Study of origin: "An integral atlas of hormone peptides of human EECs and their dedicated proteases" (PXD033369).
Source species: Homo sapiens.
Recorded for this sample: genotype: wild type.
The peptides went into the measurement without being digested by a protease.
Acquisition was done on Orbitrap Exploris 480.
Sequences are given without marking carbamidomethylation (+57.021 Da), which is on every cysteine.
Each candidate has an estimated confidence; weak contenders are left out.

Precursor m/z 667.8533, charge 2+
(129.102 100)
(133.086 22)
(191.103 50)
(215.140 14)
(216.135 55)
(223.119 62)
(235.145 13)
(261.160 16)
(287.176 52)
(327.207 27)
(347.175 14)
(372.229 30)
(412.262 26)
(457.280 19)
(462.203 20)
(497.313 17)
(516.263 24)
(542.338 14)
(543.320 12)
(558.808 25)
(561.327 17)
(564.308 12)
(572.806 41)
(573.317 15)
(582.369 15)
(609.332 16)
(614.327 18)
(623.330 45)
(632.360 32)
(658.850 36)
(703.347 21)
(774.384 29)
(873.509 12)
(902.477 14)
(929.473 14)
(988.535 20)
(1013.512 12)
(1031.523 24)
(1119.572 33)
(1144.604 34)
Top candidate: SKMDQLAKELTA (prob. 99%)
Modifications: none; Explained intensity: 54%; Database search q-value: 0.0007; Protein match: Chromogranin-A (CHGA, P10645); Organism: Homo sapiens; Stretches of unproven order: S1-K2, Q5-L6
Assigned peaks: y2 at 191.10, internal LT at 215.14, b2 at 216.14, b3 at 347.18, b4 at 462.20, b9²⁺ at 516.26, y5-H2O at 543.32, y5 at 561.33, b10²⁺ at 572.81, b11-H2O²⁺ at 614.33, b11²⁺ at 623.33, y6 at 632.36, p-H2O²⁺ at 658.85, b6 at 703.35, b7 at 774.38, y8 at 873.51, b8 at 902.48, y9 at 988.54, b9-H2O at 1013.51, b9 at 1031.52, y10 at 1119.57, b10 at 1144.60